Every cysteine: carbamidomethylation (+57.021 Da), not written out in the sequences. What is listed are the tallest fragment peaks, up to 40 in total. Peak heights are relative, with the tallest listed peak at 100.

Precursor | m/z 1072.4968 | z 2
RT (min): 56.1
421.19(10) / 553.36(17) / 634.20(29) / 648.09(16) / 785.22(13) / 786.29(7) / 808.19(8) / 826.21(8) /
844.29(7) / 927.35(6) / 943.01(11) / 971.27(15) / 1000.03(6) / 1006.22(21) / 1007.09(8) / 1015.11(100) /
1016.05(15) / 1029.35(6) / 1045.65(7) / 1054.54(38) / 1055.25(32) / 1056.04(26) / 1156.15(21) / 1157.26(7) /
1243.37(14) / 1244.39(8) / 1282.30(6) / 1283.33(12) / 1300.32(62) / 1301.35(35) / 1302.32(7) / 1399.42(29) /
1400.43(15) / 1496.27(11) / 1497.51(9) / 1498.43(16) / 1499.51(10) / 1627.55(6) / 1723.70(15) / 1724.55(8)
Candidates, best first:
1. DGSGSIEVVGSGQWHNINCK | firm, 99%
PTMs: only the fixed ones
Monoisotopic mass: 2142.9753 Da
Mass error: +1.8 ppm
Backbone bonds with an ion: 12 of 19
Observed mass: 2142.979 Da
Marked peaks:
1015.11	y19 2+
1300.32	y11
1301.35	y11 13C
1399.42	y12
1156.15	y9
648.09	y5
1498.43	y13
1400.43	y12 13C
971.27	y7
1723.70	b17 or y15-NH3
1243.37	y10
785.22	y6
1283.33	y11-NH3
943.01	y17 2+
1496.27	b15
421.19	y3
1499.51	y13 13C
826.21	b9-H2O
1244.39	y10 13C
844.29	b9
1157.26	y9 13C
786.29	y6 13C
1282.30	y11-H2O
1627.55	y14

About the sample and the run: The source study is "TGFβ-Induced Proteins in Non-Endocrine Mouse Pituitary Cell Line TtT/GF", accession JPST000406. Taxonomy: Mus musculus. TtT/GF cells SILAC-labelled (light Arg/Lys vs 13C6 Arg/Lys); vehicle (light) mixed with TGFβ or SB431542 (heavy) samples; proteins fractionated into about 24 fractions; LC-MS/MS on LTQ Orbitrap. Sample details: strain: TtT/GF; material: cultured cells; silac mix: vehicle (light) and TGFβ (heavy); fraction: fraction 8. Proteins were digested with trypsin. Acquisition was done on LTQ Orbitrap. Fragment tolerance: 0.5 m/z.